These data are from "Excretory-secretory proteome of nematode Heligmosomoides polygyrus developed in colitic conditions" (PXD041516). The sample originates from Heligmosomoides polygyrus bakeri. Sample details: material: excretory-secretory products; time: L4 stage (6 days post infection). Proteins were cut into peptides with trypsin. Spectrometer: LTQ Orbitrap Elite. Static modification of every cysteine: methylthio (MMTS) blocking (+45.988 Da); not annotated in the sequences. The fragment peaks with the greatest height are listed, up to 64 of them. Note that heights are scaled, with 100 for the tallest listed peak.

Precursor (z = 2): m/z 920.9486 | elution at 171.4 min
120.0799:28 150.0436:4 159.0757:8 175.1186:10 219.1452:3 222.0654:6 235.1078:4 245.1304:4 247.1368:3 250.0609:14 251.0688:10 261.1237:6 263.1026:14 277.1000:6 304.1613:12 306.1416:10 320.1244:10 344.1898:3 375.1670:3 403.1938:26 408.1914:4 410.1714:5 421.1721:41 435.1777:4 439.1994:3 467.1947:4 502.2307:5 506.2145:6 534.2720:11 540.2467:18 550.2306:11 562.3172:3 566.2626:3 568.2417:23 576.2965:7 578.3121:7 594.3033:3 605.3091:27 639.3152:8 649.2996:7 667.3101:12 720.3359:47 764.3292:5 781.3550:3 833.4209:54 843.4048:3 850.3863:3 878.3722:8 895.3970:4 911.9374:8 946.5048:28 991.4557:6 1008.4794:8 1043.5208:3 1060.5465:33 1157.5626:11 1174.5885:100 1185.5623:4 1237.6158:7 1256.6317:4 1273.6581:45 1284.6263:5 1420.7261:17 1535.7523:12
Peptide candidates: {"TGFDFVNNLIDAMVER": "99%"}
Calculated monoisotopic mass: 1839.8825 Da | Backbone bonds with an ion: 13 of 15 | Protein's organism: Heligmosomoides polygyrus | Stretches of unproven order: T1-G2, M13-V14
Fragment ions: y10 at 1174.5885; y7 at 833.4209; y6 at 720.3359; y11 at 1273.6581; b4 at 421.1721; y9 at 1060.5465; imm F at 120.0799; y8 at 946.5048; y5 at 605.3091; b5 at 568.2417; a5 at 540.2467; y12 at 1420.7261; internal FD at 263.1026; y2 at 304.1613; b6 at 667.3101; y13 at 1535.7523; y4 at 534.2720; y10-17 at 1157.5626; b5-18 at 550.2306; b3 at 306.1416; y1 at 175.1186; internal GFD at 320.1244; b2 at 159.0757; precursor-18^2 at 911.9374; b8-17 at 878.3722; a6 at 639.3152; b9 at 1008.4794; b6-18 at 649.2996; b9-17 at 991.4557; internal FDF at 410.1714; b7-17 at 764.3292; y11-17 at 1256.6317; b8 at 895.3970; internal GFDF at 467.1947; internal FD-28 at 235.1078; b7 at 781.3550; y9-17 at 1043.5208